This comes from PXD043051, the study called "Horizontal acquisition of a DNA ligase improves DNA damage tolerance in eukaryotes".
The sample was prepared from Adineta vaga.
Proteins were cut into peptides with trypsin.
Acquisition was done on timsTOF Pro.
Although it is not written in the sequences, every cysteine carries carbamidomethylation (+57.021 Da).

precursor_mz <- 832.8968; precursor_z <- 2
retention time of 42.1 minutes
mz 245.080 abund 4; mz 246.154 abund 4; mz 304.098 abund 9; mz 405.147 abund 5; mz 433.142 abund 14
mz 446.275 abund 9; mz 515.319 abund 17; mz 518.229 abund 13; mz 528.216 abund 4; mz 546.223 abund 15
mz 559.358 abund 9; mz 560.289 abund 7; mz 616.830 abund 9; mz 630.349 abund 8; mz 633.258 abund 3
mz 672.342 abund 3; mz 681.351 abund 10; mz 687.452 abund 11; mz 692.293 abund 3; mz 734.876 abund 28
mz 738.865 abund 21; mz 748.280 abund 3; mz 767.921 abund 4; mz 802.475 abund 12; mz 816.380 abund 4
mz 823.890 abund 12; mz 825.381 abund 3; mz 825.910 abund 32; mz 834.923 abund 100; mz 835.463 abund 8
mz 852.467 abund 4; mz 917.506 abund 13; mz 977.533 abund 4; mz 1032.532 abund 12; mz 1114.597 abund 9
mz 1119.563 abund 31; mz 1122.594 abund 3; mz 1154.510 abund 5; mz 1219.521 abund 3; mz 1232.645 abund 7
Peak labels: 245.080 -> int. DE; 246.154 -> y2+; 304.098 -> b3+; 405.147 -> a4+; 433.142 -> b4+; 446.275 -> y4+; 518.229 -> a5+; 528.216 -> b5-H2O+; 546.223 -> b5+; 559.358 -> y5+; 560.289 -> y10++; 616.830 -> y11++; 633.258 -> b6+; 672.342 -> y12-H2O++; 681.351 -> y12++; 687.452 -> y6+; 738.865 -> y13++; 748.280 -> b7+; 802.475 -> y7+; 823.890 -> parent-H2O++; 917.506 -> y8+; 1032.532 -> y9+; 1119.563 -> y10+; 1219.521 -> b11+; 1232.645 -> y11+
Ranking: {"GMDELSDDDKLTVAR": "secure"}
Mods: none; Molecular formula: C67H113N19O28S; Calculated mass: 1663.7723 Da; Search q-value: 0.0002; Neutral mass: 1663.779 Da; Cleavage: one end was not made by the enzyme; Order taken from the database: G1-M2, T12-V13, A14-R15